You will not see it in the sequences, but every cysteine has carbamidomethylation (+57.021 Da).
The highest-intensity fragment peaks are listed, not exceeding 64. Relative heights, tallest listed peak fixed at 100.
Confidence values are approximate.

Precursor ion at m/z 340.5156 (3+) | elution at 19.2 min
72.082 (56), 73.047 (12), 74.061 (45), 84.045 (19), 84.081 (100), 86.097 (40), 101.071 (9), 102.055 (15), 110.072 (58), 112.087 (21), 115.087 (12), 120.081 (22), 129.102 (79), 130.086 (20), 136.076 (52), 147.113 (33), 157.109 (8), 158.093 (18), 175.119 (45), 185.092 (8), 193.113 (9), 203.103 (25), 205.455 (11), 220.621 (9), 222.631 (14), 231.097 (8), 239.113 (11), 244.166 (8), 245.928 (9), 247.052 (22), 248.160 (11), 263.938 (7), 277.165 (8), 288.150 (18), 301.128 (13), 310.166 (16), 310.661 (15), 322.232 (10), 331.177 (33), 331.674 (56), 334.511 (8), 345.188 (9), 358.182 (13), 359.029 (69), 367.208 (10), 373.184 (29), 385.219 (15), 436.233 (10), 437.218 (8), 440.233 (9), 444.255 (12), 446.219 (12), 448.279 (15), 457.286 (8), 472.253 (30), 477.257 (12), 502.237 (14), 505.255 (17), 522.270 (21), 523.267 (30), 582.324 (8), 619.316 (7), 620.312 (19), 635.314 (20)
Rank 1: SREVYHTK (0.99)
Mass error: +5.3 ppm; Explained intensity: 47%; From protein: DDB1- and CUL4-associated factor 13 (DCAF13, Q9NV06); Residues the ladder does not order: S1-E3
Labelled peaks: 84.081 K-NH3 immonium, 129.102 y1-H2O, 110.072 H immonium, 72.082 V immonium, 136.076 Y immonium, 74.061 y1++, 147.113 y1, 472.253 b4, 373.184 b3, 112.087 R-NH3 immonium, 130.086 y1-NH3, 635.314 b5, 84.045 E-H2O immonium, 385.219 y3, 102.055 E immonium, 444.255 a4, 248.160 y2, 367.208 y3-H2O, 345.188 a3, 193.113 y3++, 437.218 b7++, 334.511 precursor-H2O+++

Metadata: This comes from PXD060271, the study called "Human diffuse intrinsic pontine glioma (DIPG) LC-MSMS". Taxonomy: Homo sapiens. Whole cell lysates pulled down with anti-Flag affinity gel; eluates run on SDS-PAGE, Coomassie-stained, all bands excised and in-gel digested; LC-MS/MS on Q Exactive HF; proteins searched against human UniProt at 1% FDR. Sample conditions: material: cells; extract: anti-Flag immunoprecipitation. Digestion of the proteins employed trypsin. Note that the data were acquired on Q Exactive HF with HCD fragmentation.